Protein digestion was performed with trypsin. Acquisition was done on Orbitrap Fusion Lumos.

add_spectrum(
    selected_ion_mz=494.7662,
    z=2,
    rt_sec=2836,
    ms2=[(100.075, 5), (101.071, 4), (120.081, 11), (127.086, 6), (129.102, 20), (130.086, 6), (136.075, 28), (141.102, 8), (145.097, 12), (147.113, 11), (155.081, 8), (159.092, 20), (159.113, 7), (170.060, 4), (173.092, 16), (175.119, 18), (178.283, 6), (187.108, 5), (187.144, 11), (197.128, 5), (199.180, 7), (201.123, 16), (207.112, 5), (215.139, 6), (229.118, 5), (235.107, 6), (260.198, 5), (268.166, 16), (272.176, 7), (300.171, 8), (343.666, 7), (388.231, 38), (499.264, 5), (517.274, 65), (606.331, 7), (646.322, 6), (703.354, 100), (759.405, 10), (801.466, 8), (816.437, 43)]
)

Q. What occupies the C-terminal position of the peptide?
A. That is arginine (R).

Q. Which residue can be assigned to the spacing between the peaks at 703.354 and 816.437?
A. They sit 113.083 apart, and that matches leucine or isoleucine (L/I) (residue mass 113.084).

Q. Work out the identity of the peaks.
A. 175.119: y1 +R; 388.231: y4 +GGV; 517.274: y5 +E; 703.354: y6 +W; 816.437: y7 +L; 173.092: b2 +AT; 499.264: y5-18; 343.666: y6-17(2+); 155.081: b2-18; 268.166: b3-18; 145.097: a2; 187.144: int. TL-28; 197.128: int. TL-18; 215.139: int. TL; 272.176: int. LW-28; 300.171: int. LW; 159.092: imm W

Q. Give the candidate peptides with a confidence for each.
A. ATLWEGGVR (99%)